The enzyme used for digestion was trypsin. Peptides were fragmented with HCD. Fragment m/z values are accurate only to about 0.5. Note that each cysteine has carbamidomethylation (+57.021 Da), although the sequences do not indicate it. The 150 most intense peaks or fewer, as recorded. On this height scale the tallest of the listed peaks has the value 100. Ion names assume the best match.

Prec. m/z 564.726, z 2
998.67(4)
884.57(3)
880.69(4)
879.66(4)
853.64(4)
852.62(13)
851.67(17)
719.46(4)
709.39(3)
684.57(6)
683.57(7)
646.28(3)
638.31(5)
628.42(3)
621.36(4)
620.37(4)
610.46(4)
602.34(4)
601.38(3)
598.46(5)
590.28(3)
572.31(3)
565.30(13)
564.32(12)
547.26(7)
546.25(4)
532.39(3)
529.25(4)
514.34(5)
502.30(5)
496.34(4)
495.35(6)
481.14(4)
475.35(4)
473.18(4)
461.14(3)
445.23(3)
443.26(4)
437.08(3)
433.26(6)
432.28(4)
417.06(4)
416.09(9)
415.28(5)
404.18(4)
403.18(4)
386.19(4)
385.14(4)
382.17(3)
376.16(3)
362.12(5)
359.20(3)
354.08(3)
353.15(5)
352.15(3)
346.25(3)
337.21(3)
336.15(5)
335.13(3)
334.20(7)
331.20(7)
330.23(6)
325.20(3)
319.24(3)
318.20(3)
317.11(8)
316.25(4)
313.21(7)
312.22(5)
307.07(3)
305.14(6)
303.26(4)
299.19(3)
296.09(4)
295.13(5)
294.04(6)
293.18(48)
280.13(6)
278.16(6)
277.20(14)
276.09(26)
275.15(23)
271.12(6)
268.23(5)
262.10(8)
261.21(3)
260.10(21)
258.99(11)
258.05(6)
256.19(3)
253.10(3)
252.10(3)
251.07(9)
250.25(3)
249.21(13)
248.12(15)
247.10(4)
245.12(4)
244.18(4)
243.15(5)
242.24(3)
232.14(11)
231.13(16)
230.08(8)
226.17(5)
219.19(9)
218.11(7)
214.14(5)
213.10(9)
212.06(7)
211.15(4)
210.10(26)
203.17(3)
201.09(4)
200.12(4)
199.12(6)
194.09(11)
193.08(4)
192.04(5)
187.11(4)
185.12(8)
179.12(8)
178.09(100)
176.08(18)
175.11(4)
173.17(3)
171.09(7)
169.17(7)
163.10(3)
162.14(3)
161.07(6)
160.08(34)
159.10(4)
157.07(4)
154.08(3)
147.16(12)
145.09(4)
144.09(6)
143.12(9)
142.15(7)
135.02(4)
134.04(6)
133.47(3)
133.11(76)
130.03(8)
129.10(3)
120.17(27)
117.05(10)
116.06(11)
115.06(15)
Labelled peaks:
133.11,y1 +N
293.18,y2 +C
334.20,b3 +FEG
638.31,b6 +SGC
115.06,y1-H2O
275.15,y2-H2O
276.09,y2-NH3
258.99,b2-H2O
316.25,b3-H2O
403.18,b4-H2O
Match: FEGSGCVVCN
Match probability: 99%
Runners-up: none in contention
Mods: only the fixed ones
Elemental formula: C45H69N13O17S2
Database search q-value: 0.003
Observed mass: 1127.437 Da
Peptide ends: one end was not made by the enzyme